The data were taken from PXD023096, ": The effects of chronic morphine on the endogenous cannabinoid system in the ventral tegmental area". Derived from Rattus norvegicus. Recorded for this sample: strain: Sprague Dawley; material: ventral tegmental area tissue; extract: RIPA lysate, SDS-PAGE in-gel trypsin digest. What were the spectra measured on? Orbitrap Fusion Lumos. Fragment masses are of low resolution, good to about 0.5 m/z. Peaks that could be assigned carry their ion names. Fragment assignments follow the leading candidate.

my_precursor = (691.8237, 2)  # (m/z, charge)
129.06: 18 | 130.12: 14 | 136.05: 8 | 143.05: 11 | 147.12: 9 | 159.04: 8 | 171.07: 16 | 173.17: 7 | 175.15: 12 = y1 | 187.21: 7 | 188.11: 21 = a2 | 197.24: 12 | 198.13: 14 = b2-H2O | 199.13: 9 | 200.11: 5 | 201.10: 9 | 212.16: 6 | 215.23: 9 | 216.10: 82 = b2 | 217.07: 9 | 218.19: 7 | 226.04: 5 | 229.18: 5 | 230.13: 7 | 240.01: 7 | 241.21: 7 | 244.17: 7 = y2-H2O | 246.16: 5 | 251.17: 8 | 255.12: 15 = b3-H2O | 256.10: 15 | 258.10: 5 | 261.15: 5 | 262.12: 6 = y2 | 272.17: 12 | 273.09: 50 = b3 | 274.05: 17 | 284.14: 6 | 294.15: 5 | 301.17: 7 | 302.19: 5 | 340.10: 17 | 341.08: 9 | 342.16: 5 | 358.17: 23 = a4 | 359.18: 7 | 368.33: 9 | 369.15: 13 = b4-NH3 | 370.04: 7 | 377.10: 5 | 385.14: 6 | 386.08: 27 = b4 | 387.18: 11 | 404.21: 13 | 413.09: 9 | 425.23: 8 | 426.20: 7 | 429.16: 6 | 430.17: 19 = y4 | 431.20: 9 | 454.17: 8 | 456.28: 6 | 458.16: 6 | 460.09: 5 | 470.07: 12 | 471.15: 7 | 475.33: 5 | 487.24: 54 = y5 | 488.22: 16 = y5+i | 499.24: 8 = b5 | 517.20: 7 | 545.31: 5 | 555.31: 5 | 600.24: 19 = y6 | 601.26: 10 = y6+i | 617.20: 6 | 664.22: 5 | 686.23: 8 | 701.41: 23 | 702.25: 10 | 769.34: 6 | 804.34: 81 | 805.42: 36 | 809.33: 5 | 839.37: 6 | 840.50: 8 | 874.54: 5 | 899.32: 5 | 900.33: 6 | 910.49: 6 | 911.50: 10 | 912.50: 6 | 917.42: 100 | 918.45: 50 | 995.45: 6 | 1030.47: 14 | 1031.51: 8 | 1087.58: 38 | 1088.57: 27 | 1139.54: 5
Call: NTGIICT(ph)IGPASR (85%) or NT(ph)GIICTIGPASR (10%)
The fragments leave the site open.
PTMs: phosphorylation on T7; Calculated monoisotopic mass: 1381.6425 Da; Protein: Pyruvate kinase PKM (Pkm, P11980); Position in protein: 44-56; Taxon: Rattus norvegicus; Neutral mass: 1381.633 Da; Order not shown by the fragments: N1-T2, C6-T7, P10-A11